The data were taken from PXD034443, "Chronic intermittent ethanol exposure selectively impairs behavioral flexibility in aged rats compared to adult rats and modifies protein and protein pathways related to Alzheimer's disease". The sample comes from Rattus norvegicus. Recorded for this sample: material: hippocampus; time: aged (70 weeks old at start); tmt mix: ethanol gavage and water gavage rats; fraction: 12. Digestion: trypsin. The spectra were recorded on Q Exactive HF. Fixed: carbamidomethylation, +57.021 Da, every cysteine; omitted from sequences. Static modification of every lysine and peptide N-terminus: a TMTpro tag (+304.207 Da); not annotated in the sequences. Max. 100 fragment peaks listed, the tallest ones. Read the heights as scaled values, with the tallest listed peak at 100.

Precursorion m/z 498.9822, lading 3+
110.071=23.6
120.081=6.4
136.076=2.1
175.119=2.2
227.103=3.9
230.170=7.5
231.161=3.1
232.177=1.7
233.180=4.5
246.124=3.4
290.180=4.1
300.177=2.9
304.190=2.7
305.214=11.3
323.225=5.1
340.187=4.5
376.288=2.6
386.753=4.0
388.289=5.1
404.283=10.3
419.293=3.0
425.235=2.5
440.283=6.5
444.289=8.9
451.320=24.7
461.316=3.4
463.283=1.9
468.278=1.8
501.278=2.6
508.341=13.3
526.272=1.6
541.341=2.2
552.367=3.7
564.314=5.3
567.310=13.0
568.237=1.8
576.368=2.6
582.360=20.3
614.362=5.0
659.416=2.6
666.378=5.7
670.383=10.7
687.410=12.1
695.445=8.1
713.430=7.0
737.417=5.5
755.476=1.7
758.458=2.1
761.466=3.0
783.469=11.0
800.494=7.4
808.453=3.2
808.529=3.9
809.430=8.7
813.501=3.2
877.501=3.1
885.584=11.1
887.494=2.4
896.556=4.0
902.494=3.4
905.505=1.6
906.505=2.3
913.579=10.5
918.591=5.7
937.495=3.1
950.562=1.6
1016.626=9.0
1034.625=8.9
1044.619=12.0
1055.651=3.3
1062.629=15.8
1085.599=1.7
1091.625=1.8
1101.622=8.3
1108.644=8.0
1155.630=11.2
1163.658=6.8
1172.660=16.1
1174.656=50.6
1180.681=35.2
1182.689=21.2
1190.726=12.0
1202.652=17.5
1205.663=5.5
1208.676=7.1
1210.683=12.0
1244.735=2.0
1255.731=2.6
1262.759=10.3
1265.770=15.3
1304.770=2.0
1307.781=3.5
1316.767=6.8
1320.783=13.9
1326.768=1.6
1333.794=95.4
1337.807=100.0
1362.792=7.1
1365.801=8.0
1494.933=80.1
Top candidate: RPELIMK 95%
Modified residues: only the fixed ones; Share of listed intensity explained: 26%; Protein: V-type proton ATPase 16 kDa proteolipid subunit c (Atp6v0c, P63081); Protein positions: 48-54; Species: Rattus norvegicus; Measured neutral mass: 1493.925 Da; Specificity: one end was not made by the enzyme; Stretches of unproven order: P2-E3
What each peak is: 231.161 (b1^2) | 305.214 (tag ion) | 451.320 (y1) | 461.316 (b1) | 541.341 (b2-NH3) | 582.360 (y2) | 659.416 (a3) | 670.383 (b3-NH3) | 687.410 (b3) | 695.445 (y3) | 783.469 (b4-NH3) | 800.494 (b4) | 808.529 (y4) | 885.584 (a5) | 896.556 (b5-NH3) | 913.579 (b5) | 1016.626 (a6) | 1034.625 (y6) | 1044.619 (b6) | 1494.933 (prec)